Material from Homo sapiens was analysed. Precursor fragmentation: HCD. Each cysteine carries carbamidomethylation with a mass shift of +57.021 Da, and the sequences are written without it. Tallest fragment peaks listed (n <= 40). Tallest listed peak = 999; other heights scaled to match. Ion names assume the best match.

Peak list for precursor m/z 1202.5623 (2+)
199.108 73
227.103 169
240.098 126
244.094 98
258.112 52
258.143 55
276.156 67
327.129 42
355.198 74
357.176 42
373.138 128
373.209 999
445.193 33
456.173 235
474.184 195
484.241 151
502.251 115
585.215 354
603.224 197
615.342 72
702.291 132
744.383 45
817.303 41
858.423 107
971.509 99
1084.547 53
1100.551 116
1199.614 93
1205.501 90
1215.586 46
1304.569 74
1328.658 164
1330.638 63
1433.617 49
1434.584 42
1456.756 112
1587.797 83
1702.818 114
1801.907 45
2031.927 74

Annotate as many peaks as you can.
- internal EP-CO, 199.11
- internal EP, 227.10
- b2-H2O, 240.10
- internal QD, 244.09
- b2, 258.11
- y2-H2O, 258.14
- y2, 276.16
- y3-H2O, 355.20
- internal ELN, 357.18
- b3, 373.14
- y3, 373.21
- internal DTEV, 445.19
- b4-H2O, 456.17
- b4, 474.18
- y4-H2O, 484.24
- y4, 502.25
- b5-H2O, 585.22
- b5, 603.22
- y5, 615.34
- b6, 702.29
- y6, 744.38
- y7, 858.42
- y8, 971.51
- y9, 1100.55
- y10, 1199.61
- b10, 1205.50
- b11, 1304.57
- y11, 1328.66
- b12, 1433.62
- y12, 1456.76
- y13, 1587.80
- y14, 1702.82
- y15, 1801.91
- b17, 2031.93

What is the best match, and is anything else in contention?
(ac)-SQDTEVDMKEVELNELEPEK
P(correct): 99%

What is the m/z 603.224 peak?
The peak at m/z 603.224 belongs to b5, i.e. the first 5 residues (SQDTE), charge 1+.

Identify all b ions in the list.
b2, b3, b4, b5, b6, b10, b11, b12 and b17.

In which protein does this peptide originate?
Amino acid transporter heavy chain SLC3A2 (SLC3A2, P08195), residues 103 to 122.